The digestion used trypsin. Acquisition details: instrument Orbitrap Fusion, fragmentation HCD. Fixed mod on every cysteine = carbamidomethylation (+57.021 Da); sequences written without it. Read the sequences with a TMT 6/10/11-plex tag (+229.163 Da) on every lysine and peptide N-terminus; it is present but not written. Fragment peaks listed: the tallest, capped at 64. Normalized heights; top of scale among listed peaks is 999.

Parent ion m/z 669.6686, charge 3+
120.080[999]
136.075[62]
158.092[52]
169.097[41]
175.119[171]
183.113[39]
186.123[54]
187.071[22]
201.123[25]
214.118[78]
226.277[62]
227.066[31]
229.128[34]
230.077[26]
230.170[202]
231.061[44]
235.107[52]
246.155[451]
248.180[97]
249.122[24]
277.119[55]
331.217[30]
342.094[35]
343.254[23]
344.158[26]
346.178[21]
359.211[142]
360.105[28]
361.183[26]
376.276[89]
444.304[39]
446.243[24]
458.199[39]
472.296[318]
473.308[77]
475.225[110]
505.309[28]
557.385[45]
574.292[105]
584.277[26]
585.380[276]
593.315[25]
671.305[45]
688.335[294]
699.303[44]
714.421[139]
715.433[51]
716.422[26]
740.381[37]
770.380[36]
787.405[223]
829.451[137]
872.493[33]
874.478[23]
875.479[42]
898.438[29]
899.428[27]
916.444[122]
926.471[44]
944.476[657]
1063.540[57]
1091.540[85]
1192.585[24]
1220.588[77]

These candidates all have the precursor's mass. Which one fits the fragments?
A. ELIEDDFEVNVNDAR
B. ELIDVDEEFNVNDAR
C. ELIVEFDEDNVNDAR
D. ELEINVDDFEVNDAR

It's A: ELIEDDFEVNVNDAR. Matched b and y ions per candidate: 16 for A, 9 for B, 9 for C and 8 for D.

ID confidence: 0.99
Ion assignments: 120.080 is immonium F | 158.092 is y1-NH3 | 175.119 is y1 | 186.123 is internal VN-CO | 187.071 is internal DA | 214.118 is internal VN | 229.128 is y2-NH3 | 230.077 is internal ND | 230.170 is intact tag | 231.061 is internal DD | 246.155 is y2 | 249.122 is internal FE-CO | 277.119 is internal FE | 331.217 is a1 | 342.094 is internal EDD-H2O | 344.158 is y3-NH3 | 359.211 is b1 | 360.105 is internal EDD | 361.183 is y3 | 444.304 is a2 | 458.199 is y4-NH3 | 472.296 is b2 | 475.225 is y4 | 557.385 is a3 | 574.292 is y5 | 585.380 is b3 | 671.305 is y6-NH3 | 688.335 is y6 | 714.421 is b4 | 770.380 is y7-NH3 | 787.405 is y7 | 829.451 is b5 | 898.438 is y8-H2O | 899.428 is y8-NH3 | 916.444 is y8 | 926.471 is b6-H2O | 944.476 is b6 | 1091.540 is b7 | 1192.585 is a8 | 1220.588 is b8